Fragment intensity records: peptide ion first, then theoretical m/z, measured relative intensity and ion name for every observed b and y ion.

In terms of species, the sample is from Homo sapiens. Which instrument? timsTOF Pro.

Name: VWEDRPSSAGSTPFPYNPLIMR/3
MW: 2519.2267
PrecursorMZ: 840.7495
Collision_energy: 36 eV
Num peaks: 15
479.225 77 b8^2+
502.273 97 y8^2+
532.328 82 y4
543.254 100 b10^2+
586.770 76 b11^2+
624.334 77 y10^2+
629.380 62 y5
686.326 41 b5
743.423 73 y6
759.355 56 b14^2+
957.442 25 b8
1003.539 44 y8
1150.608 65 y9
1247.661 62 y10
1273.581 33 b12

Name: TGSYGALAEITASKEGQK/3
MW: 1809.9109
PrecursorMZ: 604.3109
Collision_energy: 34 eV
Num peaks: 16
332.193 45 y3
461.235 37 y4
466.193 7 b5
481.269 92 y9^2+
537.230 48 b6
581.309 75 y11^2+
637.851 52 y12^2+
673.370 57 y13^2+
676.362 42 y6
701.880 67 y14^2+
747.400 25 y7
826.928 43 y16^2+
848.447 100 y8
961.531 19 y9
1090.574 28 y10
1161.611 26 y11

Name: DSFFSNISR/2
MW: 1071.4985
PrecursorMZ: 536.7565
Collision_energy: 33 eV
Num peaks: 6
375.235 49 y3
489.278 31 y4
576.310 100 y5
723.378 41 y6
870.447 60 y7
957.479 9 y8

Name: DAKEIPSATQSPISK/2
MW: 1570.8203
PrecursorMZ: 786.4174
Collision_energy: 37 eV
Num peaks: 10
444.209 73 b4
444.282 65 y4
557.293 100 b5
831.457 27 y8
918.489 47 y9
1015.542 40 y10
1128.553 49 b11
1128.626 6 y11
1257.668 26 y12
1338.690 45 b13

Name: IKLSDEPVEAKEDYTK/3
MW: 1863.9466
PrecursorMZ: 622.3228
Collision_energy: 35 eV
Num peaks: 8
411.224 66 y3
590.298 89 y10^2+
655.293 53 y5
755.849 73 y13^2+
812.391 99 y14^2+
983.468 100 y8
1082.536 68 y9
1179.589 44 y10

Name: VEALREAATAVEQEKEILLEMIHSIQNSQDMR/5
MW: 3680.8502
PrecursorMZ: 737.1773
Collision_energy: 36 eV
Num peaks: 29
306.159 52 y2
385.214 41 b7^2+
471.256 29 b9^2+
549.245 100 y4
608.280 14 y10^2+
636.277 65 y5
664.822 54 y11^2+
684.859 58 b13^2+
698.383 33 b6
730.343 69 y12^2+
750.320 22 y6
769.420 52 b7
794.864 55 y13^2+
840.457 21 b8
851.406 56 y14^2+
877.950 61 b16^2+
878.378 40 y7
934.492 93 b17^2+
941.505 34 b9
991.034 36 b18^2+
991.463 53 y8
1012.542 24 b10
1029.011 43 y17^2+
1047.576 38 b19^2+
1078.495 5 y9
1093.059 58 y18^2+
1111.611 27 b11
1215.553 5 y10
1335.665 30 y22^2+